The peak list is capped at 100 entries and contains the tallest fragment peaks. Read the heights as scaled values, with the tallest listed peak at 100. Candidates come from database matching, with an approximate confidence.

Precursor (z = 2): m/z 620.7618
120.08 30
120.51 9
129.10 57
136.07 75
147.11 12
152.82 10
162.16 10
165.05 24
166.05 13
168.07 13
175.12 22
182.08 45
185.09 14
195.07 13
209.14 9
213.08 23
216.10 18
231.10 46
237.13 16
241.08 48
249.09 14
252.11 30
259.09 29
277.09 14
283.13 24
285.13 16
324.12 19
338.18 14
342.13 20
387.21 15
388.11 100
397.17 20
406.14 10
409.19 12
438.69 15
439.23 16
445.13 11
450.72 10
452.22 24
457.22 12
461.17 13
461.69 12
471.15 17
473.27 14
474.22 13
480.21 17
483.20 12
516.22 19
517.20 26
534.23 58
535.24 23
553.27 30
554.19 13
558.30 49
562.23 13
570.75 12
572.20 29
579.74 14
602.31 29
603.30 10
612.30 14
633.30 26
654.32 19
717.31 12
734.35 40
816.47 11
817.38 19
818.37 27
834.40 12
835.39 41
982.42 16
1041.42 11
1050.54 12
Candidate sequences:
* EEM[Oxidation]TTVHNTY, 0.99
PTMs: oxidation on M3 | Monoisotopic mass: 1239.5078 Da | Precursor error: +1.0 ppm | Explained intensity: 55% | Backbone bonds with an ion: 8 of 9 | From protein: Guanyl-specific ribonuclease pgl-1 (pgl-1, Q9TZQ3) | Residues: 476-485 | Stretches of unproven order: none
Peak assignments: immonium Y 136.07, y1 182.08, internal VH-CO 209.14, internal NT 216.10, a2 231.10, internal VH 237.13, b2-H2O 241.08, internal M[Oxidation]T 249.09, internal HN 252.11, b2 259.09, internal EM[Oxidation] 277.09, y2 283.13, internal TVH 338.18, b3-CH4SO 342.13, b3-H2O 388.11, y3 397.17, y7-H2O++ 409.19, internal TTVH 439.23, internal TVHN 452.22, y8-NH3++ 483.20, y4-H2O 516.22, y4-NH3 517.20, y4 534.23, y5 633.30, y6-NH3 717.31, y6 734.35, y7-H2O 817.38, y7-NH3 818.37, y7 835.39, y8 982.42, b9-H2O 1041.42

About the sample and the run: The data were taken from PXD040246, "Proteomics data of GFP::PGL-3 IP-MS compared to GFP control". Species of origin: Caenorhabditis elegans. Embryo extracts incubated with GFP-Trap beads, washed, boiled in SDS buffer, SDS-PAGE and in-gel digestion; nanoLC (C18, 73-min gradient) on Orbitrap Exploris 480 with FAIMS Pro (CV -45/-65), DDA, label-free quantification. Sample details: material: embryos; treatment: heat stress (26 °C); extract: GFP-Trap immunoprecipitation. Proteins were subjected to digestion with trypsin. These are HCD spectra acquired on Orbitrap Exploris 480.